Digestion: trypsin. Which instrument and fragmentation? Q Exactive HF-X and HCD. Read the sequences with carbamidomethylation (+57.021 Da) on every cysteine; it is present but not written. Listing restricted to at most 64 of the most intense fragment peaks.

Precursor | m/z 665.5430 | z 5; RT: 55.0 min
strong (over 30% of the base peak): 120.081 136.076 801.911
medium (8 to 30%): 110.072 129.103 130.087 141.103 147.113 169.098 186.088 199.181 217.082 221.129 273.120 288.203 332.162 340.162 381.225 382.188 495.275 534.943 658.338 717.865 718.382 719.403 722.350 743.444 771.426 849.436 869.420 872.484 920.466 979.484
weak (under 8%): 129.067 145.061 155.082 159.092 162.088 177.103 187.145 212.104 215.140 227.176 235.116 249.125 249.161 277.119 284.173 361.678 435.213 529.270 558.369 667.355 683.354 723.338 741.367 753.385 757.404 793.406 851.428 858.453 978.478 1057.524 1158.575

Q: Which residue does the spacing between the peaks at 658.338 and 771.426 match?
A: The residue mass of leucine or isoleucine (L/I) is 113.084, which matches the gap of 113.088.

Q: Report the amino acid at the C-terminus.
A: It is lysine (K).

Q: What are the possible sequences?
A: LMHIYLTTDTFSGQLPAYLTHYVNYPHK
Match confidence: 0.99
Other possibilities: none

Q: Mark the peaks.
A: 110.072 -> immonium H, 120.081 -> immonium F, 129.103 -> y1-H2O, 130.087 -> y1-NH3, 136.076 -> immonium Y, 141.103 -> internal PA-CO, 145.061 -> internal SG, 147.113 -> y1, 169.098 -> internal PA, 186.088 -> internal GQ, 187.145 -> internal LT-CO, 215.140 -> internal LT, 217.082 -> internal TD, 221.129 -> internal TF-CO, 249.125 -> internal TF, 273.120 -> internal SGQ, 284.173 -> y2, 332.162 -> internal PAY, 381.225 -> y3, 382.188 -> b3, 495.275 -> b4, 529.270 -> y8^2, 534.943 -> y13^3, 658.338 -> b5, 683.354 -> internal PAYLTH, 717.865 -> y11^2, 753.385 -> y12^2, 757.404 -> y6, 771.426 -> b6, 801.911 -> y13^2, 858.453 -> y14^2, 920.466 -> y7, 1057.524 -> y8, 1158.575 -> y9

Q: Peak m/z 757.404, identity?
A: The peak at m/z 757.404 belongs to y6, i.e. the last 6 residues (VNYPHK), charge 1+.

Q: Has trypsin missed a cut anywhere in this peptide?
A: Zero missed sites.

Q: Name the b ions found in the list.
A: b3, b4, b5 and b6.

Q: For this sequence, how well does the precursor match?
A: m/z calculated: 665.5370. Resulting error: +9.0 ppm.